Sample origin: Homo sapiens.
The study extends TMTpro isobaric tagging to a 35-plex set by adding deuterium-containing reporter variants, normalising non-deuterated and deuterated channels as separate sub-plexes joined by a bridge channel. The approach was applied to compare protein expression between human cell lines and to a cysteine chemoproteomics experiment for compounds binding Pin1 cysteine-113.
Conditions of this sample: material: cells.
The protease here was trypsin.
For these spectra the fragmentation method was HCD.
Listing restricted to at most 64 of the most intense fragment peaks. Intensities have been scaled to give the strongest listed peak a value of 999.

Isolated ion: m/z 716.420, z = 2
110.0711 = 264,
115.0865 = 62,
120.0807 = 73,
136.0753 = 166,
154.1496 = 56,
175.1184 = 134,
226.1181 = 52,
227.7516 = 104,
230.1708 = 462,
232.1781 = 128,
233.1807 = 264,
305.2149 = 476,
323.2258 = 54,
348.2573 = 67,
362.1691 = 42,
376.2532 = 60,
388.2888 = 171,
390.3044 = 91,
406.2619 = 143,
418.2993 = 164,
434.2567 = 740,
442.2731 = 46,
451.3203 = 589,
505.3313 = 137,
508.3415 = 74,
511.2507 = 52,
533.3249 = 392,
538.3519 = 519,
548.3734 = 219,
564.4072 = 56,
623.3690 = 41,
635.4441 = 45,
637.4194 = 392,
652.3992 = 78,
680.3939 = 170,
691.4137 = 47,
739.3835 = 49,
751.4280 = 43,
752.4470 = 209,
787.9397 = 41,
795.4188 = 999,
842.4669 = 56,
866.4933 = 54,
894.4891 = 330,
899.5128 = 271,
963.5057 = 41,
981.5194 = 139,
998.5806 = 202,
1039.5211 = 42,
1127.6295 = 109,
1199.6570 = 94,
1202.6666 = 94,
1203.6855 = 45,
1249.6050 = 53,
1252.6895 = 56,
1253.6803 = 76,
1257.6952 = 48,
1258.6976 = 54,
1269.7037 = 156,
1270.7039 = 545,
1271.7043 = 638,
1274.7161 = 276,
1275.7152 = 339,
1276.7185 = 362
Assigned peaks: y1 +K[TMTpro] at 451.3203 | y2 +S at 538.3519 | y3 +V at 637.4194 | y4 +D at 752.4470 | y5 +F at 899.5128 | y6 +V at 998.5806 | b1 +[TMTpro]-E at 434.2567 | b2 +V at 533.3249 | b3 +F at 680.3939 | b4 +D at 795.4188 | b5 +V at 894.4891 | b6 +S at 981.5194 | b6-18 at 963.5057 | a1 at 406.2619 | a2 at 505.3313 | a3 at 652.3992 | a5 at 866.4933 | int. VFD at 362.1691 | Imm-F at 120.0807 | tag ion at 305.2149
Proposed peptides:
* [TMTpro]-EVFDVSK[TMTpro] (confident, 99%)
Elemental formula: C53[13C]14H108N10[15N]4O19 | Explained intensity: 50% | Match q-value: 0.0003 | Species: Homo sapiens | Order not fixed by the main ion series: none